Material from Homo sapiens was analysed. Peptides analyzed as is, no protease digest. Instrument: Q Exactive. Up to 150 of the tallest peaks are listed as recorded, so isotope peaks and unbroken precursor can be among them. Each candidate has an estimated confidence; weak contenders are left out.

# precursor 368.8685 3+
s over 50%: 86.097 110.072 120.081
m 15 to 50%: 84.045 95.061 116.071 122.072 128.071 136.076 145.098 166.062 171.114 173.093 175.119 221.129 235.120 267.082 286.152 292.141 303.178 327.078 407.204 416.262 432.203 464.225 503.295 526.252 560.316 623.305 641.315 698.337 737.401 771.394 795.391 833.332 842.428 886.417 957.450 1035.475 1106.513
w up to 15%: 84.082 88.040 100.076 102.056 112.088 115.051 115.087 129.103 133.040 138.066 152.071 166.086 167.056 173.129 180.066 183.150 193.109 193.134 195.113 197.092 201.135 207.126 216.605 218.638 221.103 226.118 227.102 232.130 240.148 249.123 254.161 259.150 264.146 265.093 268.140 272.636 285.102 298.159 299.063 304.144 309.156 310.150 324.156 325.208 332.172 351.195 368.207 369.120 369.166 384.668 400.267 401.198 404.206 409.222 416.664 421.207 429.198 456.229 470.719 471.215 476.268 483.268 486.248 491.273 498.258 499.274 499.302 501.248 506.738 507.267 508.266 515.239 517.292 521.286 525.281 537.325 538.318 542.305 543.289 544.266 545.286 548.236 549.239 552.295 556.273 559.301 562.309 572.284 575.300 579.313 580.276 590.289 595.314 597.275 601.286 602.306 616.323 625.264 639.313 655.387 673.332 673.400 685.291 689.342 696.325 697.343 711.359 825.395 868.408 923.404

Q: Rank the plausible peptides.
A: M[Oxidation]RQLGSLQR (99%)

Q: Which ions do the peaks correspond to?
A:
imm. Q-NH3 84.05
imm. L/I 86.10
imm. R-NH3 112.09
y1 175.12
b3 2+ 216.61
b2-CH4SO 240.15
y2-NH3 286.15
y2 303.18
b2 304.14
b3-CH4SO 368.21
a3 404.21
y3 416.26
b3 432.20
y4 503.30
a4 517.29
y5-H2O 542.31
y5-NH3 543.29
b4 545.29
y5 560.32
b5 602.31
y6-H2O 655.39
y6 673.40
b6 689.34

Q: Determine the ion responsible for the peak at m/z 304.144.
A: The ion b2 accounts for m/z 304.144: the first 2 residues (MR), charge 1+.

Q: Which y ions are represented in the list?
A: y1, y2, y3, y4, y5 and y6.